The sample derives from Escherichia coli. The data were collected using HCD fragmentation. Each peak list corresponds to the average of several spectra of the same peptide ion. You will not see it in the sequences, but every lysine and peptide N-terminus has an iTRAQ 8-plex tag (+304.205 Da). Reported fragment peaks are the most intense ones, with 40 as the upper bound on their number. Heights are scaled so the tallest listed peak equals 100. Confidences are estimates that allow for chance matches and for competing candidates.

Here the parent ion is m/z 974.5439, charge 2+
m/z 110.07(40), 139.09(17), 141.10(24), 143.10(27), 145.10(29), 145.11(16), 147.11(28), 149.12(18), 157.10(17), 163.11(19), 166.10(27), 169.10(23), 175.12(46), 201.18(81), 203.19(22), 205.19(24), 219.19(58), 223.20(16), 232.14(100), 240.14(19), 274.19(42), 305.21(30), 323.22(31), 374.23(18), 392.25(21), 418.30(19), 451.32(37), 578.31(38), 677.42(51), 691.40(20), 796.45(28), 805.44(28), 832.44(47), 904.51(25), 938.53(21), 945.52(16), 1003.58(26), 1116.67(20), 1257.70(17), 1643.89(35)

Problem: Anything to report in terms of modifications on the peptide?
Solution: No, none.

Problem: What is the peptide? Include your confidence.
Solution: SGEINVVIPAAVFDGR 99%

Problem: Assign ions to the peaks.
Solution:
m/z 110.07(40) [?], 139.09(17) [?], 141.10(24) [?], 143.10(27) [?], 145.10(29) [?], 145.11(16) [?], 147.11(28) [?], 149.12(18) [?], 157.10(17) [?], 163.11(19) [?], 166.10(27) [?], 169.10(23) [?], 175.12(46) [y1], 201.18(81) [?], 203.19(22) [?], 205.19(24) [?], 219.19(58) [?], 223.20(16) [?], 232.14(100) [y2], 240.14(19) [internal-PAA], 274.19(42) [?], 305.21(30) [cleaved tag], 323.22(31) [?], 374.23(18) [?], 392.25(21) [b1], 418.30(19) [?], 451.32(37) [?], 578.31(38) [b3], 677.42(51) [?], 691.40(20) [b4], 796.45(28) [?], 805.44(28) [b5], 832.44(47) [y8], 904.51(25) [b6], 938.53(21) [?], 945.52(16) [y9], 1003.58(26) [b7], 1116.67(20) [b8], 1257.70(17) [y12], 1643.89(35) [?]

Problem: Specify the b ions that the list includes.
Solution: b1, b3, b4, b5, b6, b7 and b8.